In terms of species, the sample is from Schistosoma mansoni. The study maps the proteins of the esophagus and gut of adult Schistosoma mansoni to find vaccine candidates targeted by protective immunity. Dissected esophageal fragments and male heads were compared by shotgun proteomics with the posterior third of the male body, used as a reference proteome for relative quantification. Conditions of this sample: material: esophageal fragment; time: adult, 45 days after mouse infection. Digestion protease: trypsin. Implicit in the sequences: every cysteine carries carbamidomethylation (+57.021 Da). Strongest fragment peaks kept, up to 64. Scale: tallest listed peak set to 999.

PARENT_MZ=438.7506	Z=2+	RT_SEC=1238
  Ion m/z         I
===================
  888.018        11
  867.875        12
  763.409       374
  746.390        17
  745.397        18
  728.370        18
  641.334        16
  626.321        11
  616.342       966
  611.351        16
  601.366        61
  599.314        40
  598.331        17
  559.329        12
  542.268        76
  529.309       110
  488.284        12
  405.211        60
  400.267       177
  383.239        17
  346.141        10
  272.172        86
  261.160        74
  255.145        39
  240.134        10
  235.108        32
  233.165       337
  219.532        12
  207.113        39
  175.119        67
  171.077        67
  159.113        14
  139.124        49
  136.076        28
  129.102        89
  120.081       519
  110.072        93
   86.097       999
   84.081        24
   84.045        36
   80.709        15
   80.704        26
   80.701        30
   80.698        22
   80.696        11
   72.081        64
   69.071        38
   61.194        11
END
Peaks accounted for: 175.119 = y1 | 272.172 = y2 | 400.267 = y3 | 529.309 = y4 | 616.342 = y5 | 763.409 = y6 | 261.160 = b2 | 255.145 = y2-17 | 383.239 = y3-17 | 598.331 = y5-18 | 599.314 = y5-17 | 745.397 = y6-18 | 746.390 = y6-17 | 233.165 = a2 | 207.113 = internal FS-28 | 235.108 = internal FS | 84.045 = imm(E-18) | 84.081 = imm(K-17) | 86.097 = imm(L/I) | 120.081 = imm(F)
Call: IFSEKPR (prob. 0.99)
Formula: C40H65N11O11; Monoisotopic mass: 875.4865 Da; Error: +0.2 ppm; Intensity explained: 82%; Cleavages seen: 6 of 6; Neutral mass: 875.487 Da